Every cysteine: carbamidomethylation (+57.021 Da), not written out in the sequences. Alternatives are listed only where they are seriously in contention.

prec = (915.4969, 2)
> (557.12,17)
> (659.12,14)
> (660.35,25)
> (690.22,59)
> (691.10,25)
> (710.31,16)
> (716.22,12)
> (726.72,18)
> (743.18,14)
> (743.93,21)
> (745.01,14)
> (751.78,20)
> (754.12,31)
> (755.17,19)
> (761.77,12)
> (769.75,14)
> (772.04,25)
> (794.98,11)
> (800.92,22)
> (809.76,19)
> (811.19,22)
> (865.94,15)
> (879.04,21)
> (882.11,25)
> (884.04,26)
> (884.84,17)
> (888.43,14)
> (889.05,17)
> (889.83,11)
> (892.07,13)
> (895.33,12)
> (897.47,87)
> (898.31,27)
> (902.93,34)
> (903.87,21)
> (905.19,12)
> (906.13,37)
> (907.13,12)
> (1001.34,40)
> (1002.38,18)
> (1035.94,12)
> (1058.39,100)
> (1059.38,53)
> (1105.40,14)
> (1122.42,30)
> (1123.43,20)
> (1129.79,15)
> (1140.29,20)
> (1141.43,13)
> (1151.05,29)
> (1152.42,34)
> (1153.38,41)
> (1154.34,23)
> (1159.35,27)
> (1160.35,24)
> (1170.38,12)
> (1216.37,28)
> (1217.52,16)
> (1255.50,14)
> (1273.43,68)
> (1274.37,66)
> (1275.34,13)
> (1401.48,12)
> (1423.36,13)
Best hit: VLDTQGGTGPTISTLELK (very strong)
PTMs: none
Molecular formula: C79H136N20O29
Calculated mass: 1828.9782 Da
Precursor error: +0.6 ppm
Intensity explained: 50%
Protein: Thioredoxin domain-containing protein (KP509_02G025300, A0A8T2VFE3)
Location: 910-927
Species: Ceratopteris richardii
Residues the ladder does not order: L2-D3, P10-I12, S13-K18
What each peak is:
> (557.12,17) (b5)
> (659.12,14) (unassigned)
> (660.35,25) (unassigned)
> (690.22,59) (y6)
> (691.10,25) (y6 isotope)
> (710.31,16) (unassigned)
> (716.22,12) (unassigned)
> (726.72,18) (unassigned)
> (743.18,14) (unassigned)
> (743.93,21) (unassigned)
> (745.01,14) (unassigned)
> (751.78,20) (y15++)
> (754.12,31) (b8-H2O)
> (755.17,19) (unassigned)
> (761.77,12) (unassigned)
> (769.75,14) (unassigned)
> (772.04,25) (b8)
> (794.98,11) (unassigned)
> (800.92,22) (unassigned)
> (809.76,19) (unassigned)
> (811.19,22) (b9-H2O)
> (865.94,15) (y17++)
> (879.04,21) (unassigned)
> (882.11,25) (unassigned)
> (884.04,26) (unassigned)
> (884.84,17) (unassigned)
> (888.43,14) (unassigned)
> (889.05,17) (unassigned)
> (889.83,11) (unassigned)
> (892.07,13) (unassigned)
> (895.33,12) (unassigned)
> (897.47,87) (unassigned)
> (898.31,27) (unassigned)
> (902.93,34) (unassigned)
> (903.87,21) (unassigned)
> (905.19,12) (unassigned)
> (906.13,37) (parent-H2O++)
> (907.13,12) (unassigned)
> (1001.34,40) (y9)
> (1002.38,18) (y9 isotope)
> (1035.94,12) (unassigned)
> (1058.39,100) (y10)
> (1059.38,53) (y10 isotope)
> (1105.40,14) (unassigned)
> (1122.42,30) (b12-H2O)
> (1123.43,20) (b12-H2O isotope)
> (1129.79,15) (unassigned)
> (1140.29,20) (b12)
> (1141.43,13) (b12 isotope)
> (1151.05,29) (unassigned)
> (1152.42,34) (unassigned)
> (1153.38,41) (unassigned)
> (1154.34,23) (unassigned)
> (1159.35,27) (y11)
> (1160.35,24) (y11 isotope)
> (1170.38,12) (unassigned)
> (1216.37,28) (y12)
> (1217.52,16) (y12 isotope)
> (1255.50,14) (unassigned)
> (1273.43,68) (y13)
> (1274.37,66) (y13 isotope)
> (1275.34,13) (unassigned)
> (1401.48,12) (y14)
> (1423.36,13) (unassigned)

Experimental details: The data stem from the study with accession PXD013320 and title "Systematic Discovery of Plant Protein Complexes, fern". The origin of the sample is Ceratopteris richardii. Native protein complexes of fern (Ceratopteris richardii) frond extract were separated by size exclusion chromatography to profile co-fractionating proteins. Runs are consecutive fractions of a single separation, with no treatment comparison. Sample details: run type: fraction series; material: frond extract; extract: native extract, size exclusion chromatography. Digestion enzyme: trypsin. Acquisition was done on Orbitrap Fusion. The fragment scans are low resolution (about ±0.5 m/z).